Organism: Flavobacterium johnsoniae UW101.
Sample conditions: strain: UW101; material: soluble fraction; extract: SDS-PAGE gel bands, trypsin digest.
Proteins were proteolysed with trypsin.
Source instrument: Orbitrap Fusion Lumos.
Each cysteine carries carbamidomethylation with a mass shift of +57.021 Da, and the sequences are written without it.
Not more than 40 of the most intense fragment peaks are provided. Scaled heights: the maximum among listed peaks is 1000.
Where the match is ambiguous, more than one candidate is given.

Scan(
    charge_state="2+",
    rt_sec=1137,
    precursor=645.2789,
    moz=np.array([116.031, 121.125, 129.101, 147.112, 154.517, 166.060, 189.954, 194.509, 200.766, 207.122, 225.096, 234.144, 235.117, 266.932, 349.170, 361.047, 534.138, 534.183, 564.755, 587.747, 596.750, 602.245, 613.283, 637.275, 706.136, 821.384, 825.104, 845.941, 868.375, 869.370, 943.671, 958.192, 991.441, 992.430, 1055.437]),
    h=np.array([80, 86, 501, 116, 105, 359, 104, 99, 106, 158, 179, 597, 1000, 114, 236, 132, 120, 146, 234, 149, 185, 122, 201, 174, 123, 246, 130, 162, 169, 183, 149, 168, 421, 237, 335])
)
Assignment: PHSM(ox)GAWSADSK (good)
Modifications: oxidation on M4
Monoisotopic mass: 1288.5506 Da
Bond coverage: 5 of 11
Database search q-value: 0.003
Protein match: Isocitrate dehydrogenase [NADP] (Fjoh_2181, A5FHV4)
Observed mass: 1288.543 Da
Ion assignments:
- 147.112: y1
- 234.144: y2
- 349.170: y3
- 1055.437: y10
- 596.750: y11++
- 235.117: b2
- 129.101: y1-H2O
- 991.441: y10-CH4SO
- 564.755: y11-CH4SO++
- 587.747: y11-H2O++
- 207.122: a2
- 613.283: parent-CH4SO++